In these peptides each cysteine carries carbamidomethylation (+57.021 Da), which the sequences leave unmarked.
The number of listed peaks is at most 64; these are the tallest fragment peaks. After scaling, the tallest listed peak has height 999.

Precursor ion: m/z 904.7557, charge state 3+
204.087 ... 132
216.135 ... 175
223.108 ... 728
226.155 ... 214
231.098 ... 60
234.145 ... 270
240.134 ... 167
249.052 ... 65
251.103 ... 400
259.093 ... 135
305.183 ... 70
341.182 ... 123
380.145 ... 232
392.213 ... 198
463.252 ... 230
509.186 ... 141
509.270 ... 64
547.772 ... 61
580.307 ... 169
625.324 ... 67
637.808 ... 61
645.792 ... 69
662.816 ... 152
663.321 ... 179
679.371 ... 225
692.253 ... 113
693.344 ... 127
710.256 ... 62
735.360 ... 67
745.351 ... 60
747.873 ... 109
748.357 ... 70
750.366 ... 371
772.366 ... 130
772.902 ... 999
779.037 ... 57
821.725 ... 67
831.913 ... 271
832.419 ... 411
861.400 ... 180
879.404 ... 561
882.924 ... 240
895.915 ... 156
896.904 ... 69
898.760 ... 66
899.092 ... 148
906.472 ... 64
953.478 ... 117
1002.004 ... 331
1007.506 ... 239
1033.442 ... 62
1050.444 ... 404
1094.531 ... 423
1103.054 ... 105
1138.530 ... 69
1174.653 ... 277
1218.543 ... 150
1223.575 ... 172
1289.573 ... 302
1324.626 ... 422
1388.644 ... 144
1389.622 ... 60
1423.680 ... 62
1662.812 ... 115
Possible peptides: {"SYEESNPKDPAAVTESKEGTEASASK": "99%"}
Modifications: none
Monoisotopic mass: 2711.2410 Da
Precursor mass error: +1.6 ppm
Intensity explained: 75%
Measured neutral mass: 2711.245 Da
Ion assignments: 216.135 y2-H2O, 223.108 a2, 226.155 int. PK, 231.098 int. TE, 234.145 y2, 240.134 int. PAA, 251.103 b2, 259.093 int. EE, 305.183 y3, 341.182 int. PKD, 380.145 b3, 392.213 y4, 463.252 y5, 509.186 b4, 509.270 int. PKDPA, 547.772 y11++, 580.307 int. PKDPAA, 662.816 y13++, 663.321 y13++ isotope, 692.253 b6-H2O, 693.344 y7, 710.256 b6, 745.351 b14++, 747.873 y15++, 750.366 y8, 831.913 y17++, 832.419 y17++ isotope, 861.400 y9-H2O, 879.404 y9, 898.760 precursor-H2O+++, 899.092 precursor-NH3+++, 953.478 y19++, 1002.004 y20++, 1007.506 y10, 1050.444 b9, 1094.531 y11, 1218.543 b11, 1223.575 y12, 1289.573 b12, 1324.626 y13, 1388.644 b13, 1423.680 y14, 1662.812 y17

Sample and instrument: Taxon: Homo sapiens. The sample: material: colon mucosa biopsy (sigmoid); clinical group: ulcerative colitis (non-inflamed tissue); method: nanoLC C18, Q Exactive Plus, positive DDA, label-free. Fragmentation used: HCD.